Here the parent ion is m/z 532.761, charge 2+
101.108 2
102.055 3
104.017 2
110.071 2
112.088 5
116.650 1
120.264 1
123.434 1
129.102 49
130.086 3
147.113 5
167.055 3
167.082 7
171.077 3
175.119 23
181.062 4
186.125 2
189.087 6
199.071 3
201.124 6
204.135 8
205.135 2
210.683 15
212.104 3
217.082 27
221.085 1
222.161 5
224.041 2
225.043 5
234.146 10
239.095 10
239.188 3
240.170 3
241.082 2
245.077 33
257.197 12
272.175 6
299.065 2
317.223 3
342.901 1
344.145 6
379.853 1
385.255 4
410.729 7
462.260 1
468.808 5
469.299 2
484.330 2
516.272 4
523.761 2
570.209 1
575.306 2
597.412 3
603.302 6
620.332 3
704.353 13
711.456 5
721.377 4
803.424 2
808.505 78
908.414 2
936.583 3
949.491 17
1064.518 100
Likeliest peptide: DEVTSAMRR
Confidence: 0.99
Lower-ranked matches: none in contention
Modified residues: none
Theoretical neutral mass: 1063.5080 Da
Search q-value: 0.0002
From protein: DNA polymerase I (polA, O34996)
Assigned peaks:
imm E: 102.055
imm R-NH3: 112.088
y1: 175.119
a2: 217.082
b2: 245.077
b3: 344.145
y7^2+: 410.729
y3: 462.260
y4-NH3: 516.272
parent-H2O^2+: 523.761
y5-NH3: 603.302
y5: 620.332
y6-NH3: 704.353
y6: 721.377
y7-NH3: 803.424
y8: 949.491
parent: 1064.518

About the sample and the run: The sample derives from Bacillus subtilis subsp. subtilis str. 168. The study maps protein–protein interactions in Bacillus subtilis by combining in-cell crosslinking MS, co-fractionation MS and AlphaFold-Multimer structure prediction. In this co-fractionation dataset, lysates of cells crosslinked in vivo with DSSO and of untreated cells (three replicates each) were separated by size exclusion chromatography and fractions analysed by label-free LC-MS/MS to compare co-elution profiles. Protease used: trypsin. Acquisition was done on Q Exactive.